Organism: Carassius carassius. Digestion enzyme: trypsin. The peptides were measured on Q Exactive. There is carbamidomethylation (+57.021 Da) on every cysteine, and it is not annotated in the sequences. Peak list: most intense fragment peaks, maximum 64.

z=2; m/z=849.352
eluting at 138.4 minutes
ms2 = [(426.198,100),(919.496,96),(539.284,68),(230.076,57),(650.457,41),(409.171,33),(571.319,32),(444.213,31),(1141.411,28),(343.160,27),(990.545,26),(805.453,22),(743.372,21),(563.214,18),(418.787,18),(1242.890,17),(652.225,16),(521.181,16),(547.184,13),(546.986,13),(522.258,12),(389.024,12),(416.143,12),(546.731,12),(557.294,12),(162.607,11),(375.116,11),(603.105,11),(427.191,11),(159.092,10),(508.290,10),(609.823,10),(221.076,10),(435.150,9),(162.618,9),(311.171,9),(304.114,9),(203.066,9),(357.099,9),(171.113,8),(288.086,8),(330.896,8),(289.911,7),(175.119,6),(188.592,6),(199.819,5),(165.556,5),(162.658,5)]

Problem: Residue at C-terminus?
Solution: Residue: serine (S).

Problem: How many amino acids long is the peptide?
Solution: 15 residues long.

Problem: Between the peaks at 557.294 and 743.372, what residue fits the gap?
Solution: The peaks are 186.078 apart, matching tryptophan (W) with residue mass 186.079.

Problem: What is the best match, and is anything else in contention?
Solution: DNLTLWTSDMQGDDS
Probability correct: 99%
Competing matches: n/a

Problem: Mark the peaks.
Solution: 221.076 = y(2), 521.181 = y(5), 652.225 = y(6), 1141.411 = y(10), 230.076 = b(2), 343.160 = b(3), 444.213 = b(4), 557.294 = b(5), 743.372 = b(6), 203.066 = y(2)-H2O, 375.116 = y(4)-H2O, 426.198 = b(4)-H2O, 427.191 = b(4)-NH3, 539.284 = b(5)-H2O, 304.114 = int TSD, 416.143 = int QGDD, 159.092 = W immonium